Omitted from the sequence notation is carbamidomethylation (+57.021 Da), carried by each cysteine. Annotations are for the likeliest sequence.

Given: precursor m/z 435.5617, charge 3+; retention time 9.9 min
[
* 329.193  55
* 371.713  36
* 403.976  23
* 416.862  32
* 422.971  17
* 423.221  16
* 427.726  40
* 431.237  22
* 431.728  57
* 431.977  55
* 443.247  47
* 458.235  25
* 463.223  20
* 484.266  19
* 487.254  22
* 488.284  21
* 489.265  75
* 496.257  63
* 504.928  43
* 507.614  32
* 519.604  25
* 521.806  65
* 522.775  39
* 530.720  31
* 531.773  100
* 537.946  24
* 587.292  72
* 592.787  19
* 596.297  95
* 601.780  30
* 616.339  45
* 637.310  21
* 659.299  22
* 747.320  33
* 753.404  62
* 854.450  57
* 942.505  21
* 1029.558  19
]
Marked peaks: y4 at 488.284; y5 at 616.339; y6 at 753.404; y7 at 854.450; y7²⁺ at 427.726; y8²⁺ at 496.257; y9²⁺ at 531.773; y10²⁺ at 596.297; y8-H2O²⁺ at 487.254; y9-H2O²⁺ at 522.775; y10-H2O²⁺ at 587.292
Proposed sequence: LEAHTHQLEAR, probability 99%
Elemental formula: C55H89N19O18 | Theoretical neutral mass: 1303.6633 Da | Precursor mass error: -0.0 ppm | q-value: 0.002 | Taxon: Myxococcus xanthus | Observed mass: 1303.663 Da | Specificity: one end was not made by the enzyme | Order not fixed by the main ion series: L8-R11

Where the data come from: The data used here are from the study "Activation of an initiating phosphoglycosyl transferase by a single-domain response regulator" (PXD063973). Origin (species): Myxococcus xanthus DK 1622. Experimental condition: strain: DK1622 background; material: cells. Proteins were digested with trypsin. Fragmentation: HCD; instrument: Orbitrap Exploris 480.